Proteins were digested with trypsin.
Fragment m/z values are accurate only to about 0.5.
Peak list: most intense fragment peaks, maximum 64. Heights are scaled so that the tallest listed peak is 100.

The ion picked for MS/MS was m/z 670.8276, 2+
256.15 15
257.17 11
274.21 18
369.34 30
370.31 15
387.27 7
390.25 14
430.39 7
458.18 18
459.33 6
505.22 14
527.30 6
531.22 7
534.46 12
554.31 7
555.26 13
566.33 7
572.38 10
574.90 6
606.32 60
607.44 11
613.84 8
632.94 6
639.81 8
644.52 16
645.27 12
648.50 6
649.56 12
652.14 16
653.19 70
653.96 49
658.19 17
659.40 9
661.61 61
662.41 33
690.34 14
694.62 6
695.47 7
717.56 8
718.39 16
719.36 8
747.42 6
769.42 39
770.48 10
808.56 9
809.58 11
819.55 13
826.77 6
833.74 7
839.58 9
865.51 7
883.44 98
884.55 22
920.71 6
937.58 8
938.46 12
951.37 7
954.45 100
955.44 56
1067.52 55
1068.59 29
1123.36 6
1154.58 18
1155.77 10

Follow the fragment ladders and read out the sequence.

Charge 2+ and m/z 670.8276 put the neutral mass of the precursor at 1339.641 Da.

y series, C-terminal residue first, counted from water plus a proton (19.018):
y? 390.25: +371.23 = an unresolved gap
y? 505.22: +114.97 = D
y? 606.32: +101.10 = T
y? 769.42: +163.10 = Y
y? 883.44: +114.02 = N
y? 954.45: +71.01 = A
y? 1067.52: +113.07 = L/I
y? 1154.58: +87.06 = S
From the final y ion to the whole peptide (MH+): 186.07 = W

With a proton (1.007) as the starting point, the b ladder from the N-terminus reads:
b2 274.21: +273.20 = possibly S + W (order not shown)
b3 387.27: +113.06 = L/I
b4 458.18: +70.91 = A
b5 572.38: +114.20 = N
b? 951.37: +378.99 = an unresolved gap
Between the last b ion and the whole peptide (MH+ - H2O): 371.27 = an unresolved gap

Sequence with mass gaps: WSLANYTD<gap 371.23>. L stands for leucine or isoleucine, which have the same mass.

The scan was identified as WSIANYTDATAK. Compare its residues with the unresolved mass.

- ATAK: calculated 371.217, observed 371.23
The peptide's calculated mass is 1339.641 Da.

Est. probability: 0.99
Ion assignments: 256.15 b2-H2O; 274.21 b2; 369.34 b3-H2O; 387.27 b3; 390.25 y4; 430.39 a4; 458.18 b4; 459.33 b4+i; 505.22 y5; 534.46 y10²⁺; 554.31 b5-H2O; 555.26 b5-NH3; 572.38 b5; 606.32 y6; 607.44 y6+i; 661.61 precursor-H2O²⁺; 718.39 b6-NH3; 719.36 b6-NH3+i; 769.42 y7; 770.48 y7+i; 865.51 y8-H2O; 883.44 y8; 884.55 y8+i; 951.37 b8; 954.45 y9; 955.44 y9+i; 1067.52 y10; 1068.59 y10+i; 1154.58 y11; 1155.77 y11+i